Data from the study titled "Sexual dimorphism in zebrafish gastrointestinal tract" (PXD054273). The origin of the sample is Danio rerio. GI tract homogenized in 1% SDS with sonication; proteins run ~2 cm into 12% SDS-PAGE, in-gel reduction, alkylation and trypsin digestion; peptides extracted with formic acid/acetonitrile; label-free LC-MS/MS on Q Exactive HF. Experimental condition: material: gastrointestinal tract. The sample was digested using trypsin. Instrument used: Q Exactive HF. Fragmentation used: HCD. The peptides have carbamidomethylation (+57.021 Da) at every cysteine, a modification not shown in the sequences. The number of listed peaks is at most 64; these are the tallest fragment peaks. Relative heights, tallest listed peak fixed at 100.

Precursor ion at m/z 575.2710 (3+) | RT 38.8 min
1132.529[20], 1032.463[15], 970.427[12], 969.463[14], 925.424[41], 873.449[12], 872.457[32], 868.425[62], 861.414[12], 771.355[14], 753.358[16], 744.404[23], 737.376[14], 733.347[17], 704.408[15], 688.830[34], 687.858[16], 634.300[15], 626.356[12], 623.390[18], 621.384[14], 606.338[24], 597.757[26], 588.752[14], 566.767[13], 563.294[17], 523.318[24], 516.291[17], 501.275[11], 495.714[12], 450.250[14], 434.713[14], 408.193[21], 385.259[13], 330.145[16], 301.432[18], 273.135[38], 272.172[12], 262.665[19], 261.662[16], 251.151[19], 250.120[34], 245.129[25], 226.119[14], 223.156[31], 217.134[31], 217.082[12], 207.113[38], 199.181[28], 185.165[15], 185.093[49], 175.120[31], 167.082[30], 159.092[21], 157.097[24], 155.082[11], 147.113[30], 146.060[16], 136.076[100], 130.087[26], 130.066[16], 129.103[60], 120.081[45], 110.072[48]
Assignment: PSYPFYTPHEADTAK
Confidence in the match: 99%
Mods: none; Theoretical neutral mass: 1722.7890 Da; Mass error: +1.3 ppm; Share of listed intensity explained: 43%; Order not shown by the fragments: P1-S2, P4-F5, E10-A14
Peak annotations: 110.072 -> imm. H, 120.081 -> imm. F, 129.103 -> y1-18, 130.087 -> y1-17, 136.076 -> imm. Y, 147.113 -> y1, 157.097 -> a2, 167.082 -> b2-18, 185.093 -> b2, 330.145 -> b3-18, 408.193 -> internal-YPF, 434.713 -> y8^2, 566.767 -> y10^2, 634.300 -> y6, 688.830 -> y12^2, 753.358 -> y7-18, 771.355 -> y7, 868.425 -> y8, 969.463 -> y9, 1132.529 -> y10